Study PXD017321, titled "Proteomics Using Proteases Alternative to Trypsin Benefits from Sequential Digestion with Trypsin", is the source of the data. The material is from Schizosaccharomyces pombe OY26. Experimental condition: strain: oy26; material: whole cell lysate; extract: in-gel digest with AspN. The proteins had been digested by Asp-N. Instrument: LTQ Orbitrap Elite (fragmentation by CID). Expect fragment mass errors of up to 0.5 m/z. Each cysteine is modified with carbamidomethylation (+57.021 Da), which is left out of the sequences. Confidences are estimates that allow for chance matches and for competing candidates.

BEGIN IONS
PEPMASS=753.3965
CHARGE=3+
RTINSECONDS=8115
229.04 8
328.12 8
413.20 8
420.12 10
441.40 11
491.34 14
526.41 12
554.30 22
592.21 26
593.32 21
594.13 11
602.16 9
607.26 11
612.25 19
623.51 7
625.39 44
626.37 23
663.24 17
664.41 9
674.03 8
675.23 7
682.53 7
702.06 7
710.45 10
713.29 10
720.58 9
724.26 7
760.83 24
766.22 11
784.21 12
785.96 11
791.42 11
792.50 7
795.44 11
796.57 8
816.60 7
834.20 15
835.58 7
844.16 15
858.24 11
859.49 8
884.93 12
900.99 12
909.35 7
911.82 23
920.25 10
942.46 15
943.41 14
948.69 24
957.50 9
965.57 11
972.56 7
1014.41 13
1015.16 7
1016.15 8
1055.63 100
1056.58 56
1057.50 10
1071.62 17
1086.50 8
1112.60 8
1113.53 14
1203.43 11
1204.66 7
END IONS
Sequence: DLVILALGFLGPEEQATAGMNV - 99%
Mods: none; Formula: C101H164N24O32S; Calculated monoisotopic mass: 2257.1664 Da; Precursor mass error: +0.6 ppm; Bond coverage: 14 of 21; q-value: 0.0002; Protein's organism: Schizosaccharomyces pombe; Neutral mass: 2257.168 Da
Explained peaks: 229.04 b2; 328.12 b3; 413.20 a4; 420.12 y4; 554.30 b5; 592.21 y6; 607.26 b6-18; 625.39 b6; 626.37 b6 isotope; 663.24 y7; 664.41 y7 isotope; 710.45 a7; 791.42 y8; 792.50 y8 isotope; 795.44 b8; 834.20 b16^2; 884.93 b17^2; 920.25 y9 or b18^2; 942.46 b9; 948.69 b19^2; 1055.63 b10; 1056.58 b10 isotope; 1112.60 b11; 1203.43 y12